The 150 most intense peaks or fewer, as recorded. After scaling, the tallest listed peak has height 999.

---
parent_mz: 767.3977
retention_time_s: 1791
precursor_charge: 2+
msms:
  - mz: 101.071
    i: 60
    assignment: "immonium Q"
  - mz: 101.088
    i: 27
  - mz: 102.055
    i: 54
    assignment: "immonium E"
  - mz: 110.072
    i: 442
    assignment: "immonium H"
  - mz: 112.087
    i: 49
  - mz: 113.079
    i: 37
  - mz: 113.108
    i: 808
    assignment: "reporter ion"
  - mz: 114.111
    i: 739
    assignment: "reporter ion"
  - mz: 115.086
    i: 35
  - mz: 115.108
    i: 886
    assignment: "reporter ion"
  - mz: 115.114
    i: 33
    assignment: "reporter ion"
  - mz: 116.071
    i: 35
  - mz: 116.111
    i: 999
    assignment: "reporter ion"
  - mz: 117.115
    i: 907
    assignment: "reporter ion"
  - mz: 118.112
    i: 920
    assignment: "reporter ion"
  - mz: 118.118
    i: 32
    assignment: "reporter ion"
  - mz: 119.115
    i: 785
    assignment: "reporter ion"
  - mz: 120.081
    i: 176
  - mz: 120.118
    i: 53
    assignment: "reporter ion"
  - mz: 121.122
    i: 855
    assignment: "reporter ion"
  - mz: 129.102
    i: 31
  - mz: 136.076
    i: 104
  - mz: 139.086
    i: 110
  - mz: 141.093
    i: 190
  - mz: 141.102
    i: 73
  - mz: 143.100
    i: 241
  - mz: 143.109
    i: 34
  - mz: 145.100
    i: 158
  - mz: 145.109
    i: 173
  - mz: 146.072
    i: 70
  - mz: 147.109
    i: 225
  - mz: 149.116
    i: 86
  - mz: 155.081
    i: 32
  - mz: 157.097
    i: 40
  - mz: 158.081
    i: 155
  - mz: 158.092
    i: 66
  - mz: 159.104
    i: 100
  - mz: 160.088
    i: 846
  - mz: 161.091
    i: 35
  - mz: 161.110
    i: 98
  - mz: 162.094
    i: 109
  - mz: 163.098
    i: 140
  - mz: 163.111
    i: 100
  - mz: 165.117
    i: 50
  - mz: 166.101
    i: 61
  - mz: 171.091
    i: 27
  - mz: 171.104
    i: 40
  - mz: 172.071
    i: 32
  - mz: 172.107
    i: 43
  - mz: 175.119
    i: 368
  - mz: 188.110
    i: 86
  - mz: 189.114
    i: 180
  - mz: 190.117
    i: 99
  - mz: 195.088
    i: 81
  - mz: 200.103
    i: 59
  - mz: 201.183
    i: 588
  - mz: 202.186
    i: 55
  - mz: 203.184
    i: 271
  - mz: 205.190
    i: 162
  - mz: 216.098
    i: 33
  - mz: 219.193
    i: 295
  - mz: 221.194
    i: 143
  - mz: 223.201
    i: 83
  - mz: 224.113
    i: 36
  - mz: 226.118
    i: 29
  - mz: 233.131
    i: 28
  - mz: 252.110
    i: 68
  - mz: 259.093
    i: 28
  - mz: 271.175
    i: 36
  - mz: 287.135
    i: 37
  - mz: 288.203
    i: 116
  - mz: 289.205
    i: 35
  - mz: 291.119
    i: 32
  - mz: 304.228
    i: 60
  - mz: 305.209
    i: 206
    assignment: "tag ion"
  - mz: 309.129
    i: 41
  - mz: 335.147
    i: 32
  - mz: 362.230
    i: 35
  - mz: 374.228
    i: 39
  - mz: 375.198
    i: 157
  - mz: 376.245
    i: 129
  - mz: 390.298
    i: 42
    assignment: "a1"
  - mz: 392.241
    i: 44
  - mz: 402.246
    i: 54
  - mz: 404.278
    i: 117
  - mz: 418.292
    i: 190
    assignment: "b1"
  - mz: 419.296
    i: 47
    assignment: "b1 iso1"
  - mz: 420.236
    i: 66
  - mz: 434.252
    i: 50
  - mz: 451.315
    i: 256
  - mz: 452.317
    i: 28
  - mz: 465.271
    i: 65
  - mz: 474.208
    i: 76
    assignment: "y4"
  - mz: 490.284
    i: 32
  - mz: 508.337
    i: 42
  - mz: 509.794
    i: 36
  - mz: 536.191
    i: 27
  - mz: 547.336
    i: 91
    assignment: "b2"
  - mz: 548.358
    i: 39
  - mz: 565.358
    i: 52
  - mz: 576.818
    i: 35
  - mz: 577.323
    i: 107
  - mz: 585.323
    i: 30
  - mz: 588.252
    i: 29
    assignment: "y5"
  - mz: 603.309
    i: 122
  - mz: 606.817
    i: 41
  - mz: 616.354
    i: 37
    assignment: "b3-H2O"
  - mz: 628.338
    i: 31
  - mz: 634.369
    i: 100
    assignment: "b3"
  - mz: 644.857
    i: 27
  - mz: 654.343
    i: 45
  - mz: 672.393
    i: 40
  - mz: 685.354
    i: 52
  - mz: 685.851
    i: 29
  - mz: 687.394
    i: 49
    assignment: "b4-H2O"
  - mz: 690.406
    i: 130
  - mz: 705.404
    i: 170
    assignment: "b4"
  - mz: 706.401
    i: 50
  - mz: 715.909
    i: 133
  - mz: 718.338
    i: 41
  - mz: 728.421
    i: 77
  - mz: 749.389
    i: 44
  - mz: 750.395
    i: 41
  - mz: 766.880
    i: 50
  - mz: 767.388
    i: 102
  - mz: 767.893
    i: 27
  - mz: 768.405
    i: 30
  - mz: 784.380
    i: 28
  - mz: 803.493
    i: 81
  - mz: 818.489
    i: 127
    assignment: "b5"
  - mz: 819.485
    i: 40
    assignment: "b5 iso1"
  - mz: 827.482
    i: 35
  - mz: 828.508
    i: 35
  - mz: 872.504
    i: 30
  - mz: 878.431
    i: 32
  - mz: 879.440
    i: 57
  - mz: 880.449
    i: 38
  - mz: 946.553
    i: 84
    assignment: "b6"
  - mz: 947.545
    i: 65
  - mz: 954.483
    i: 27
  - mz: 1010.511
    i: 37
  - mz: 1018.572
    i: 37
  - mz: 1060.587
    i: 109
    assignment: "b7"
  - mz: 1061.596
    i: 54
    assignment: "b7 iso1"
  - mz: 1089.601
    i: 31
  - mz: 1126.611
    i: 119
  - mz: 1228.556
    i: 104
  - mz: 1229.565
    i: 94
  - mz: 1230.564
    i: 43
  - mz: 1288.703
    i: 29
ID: [iTRAQ8plex]-LESAIQNHGNF, 0.90
Modified residues: an iTRAQ 8-plex tag on the N-terminus; Theoretical neutral mass: 1532.7890 Da; Precursor error: -5.3 ppm; Share of listed intensity explained: 47%; Backbone bonds with an ion: 7 of 10; Source protein: Threonine--tRNA ligase (thrS, B0JLE1); Protein's organism: Microcystis aeruginosa; Neutral mass: 1532.781 Da

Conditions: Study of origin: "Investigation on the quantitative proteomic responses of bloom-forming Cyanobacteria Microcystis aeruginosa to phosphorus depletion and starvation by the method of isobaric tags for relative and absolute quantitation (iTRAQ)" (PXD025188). The sample under study is from Microcystis aeruginosa. Conditions of this sample: strain: FACHB-905; material: cells; medium: BG-11 with varied phosphorus; time: 7 days; mixed conditions: phosphorus 5.4 mg/L (2 replicates), 0.054 mg/L (3 replicates), 0 mg/L (3 replicates); fraction: SCX fraction 5. The peptides result from digestion with trypsin. Instrument: Q Exactive HF, HCD.